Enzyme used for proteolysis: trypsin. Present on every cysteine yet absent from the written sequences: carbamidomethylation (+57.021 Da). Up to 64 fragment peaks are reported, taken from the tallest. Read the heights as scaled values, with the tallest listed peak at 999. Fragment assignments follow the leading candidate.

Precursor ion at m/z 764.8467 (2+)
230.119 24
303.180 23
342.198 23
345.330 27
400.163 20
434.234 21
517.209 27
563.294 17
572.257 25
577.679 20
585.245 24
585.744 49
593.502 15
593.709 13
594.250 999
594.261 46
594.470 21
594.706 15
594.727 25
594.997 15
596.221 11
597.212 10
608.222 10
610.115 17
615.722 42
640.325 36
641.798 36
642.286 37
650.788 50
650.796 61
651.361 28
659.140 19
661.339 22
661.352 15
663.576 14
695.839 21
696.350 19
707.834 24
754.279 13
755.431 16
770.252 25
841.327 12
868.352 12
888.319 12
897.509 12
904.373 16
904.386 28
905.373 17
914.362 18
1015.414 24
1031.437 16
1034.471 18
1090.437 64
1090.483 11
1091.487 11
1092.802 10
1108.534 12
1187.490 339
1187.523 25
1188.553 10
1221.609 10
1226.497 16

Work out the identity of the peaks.
303.180 y3+ +AGR | 661.339 y6+ +VQM | 904.373 y7+ +Y[+79.9663] | 517.209 y8++ +E | 1090.437 y9+ +G | 1187.490 y10+ +P | 594.250 y10++ | 650.788 y11++ +L | 342.198 b3+ +DLL | 868.352 b7+ | 1226.497 b10+ +VQM | 1015.414 y8-H2O+ | 585.245 y10-H2O++ | 585.744 y10-NH3++ | 641.798 y11-H2O++ | 642.286 y11-NH3++ | 754.279 internal-PGEY[+79.9663]VQ | 905.373 y7+ isotope

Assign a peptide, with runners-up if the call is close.
DLLPGEY[+79.9663]VQMAGR - 99%

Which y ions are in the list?
y3, y6, y7, y8, y9, y10 and y11.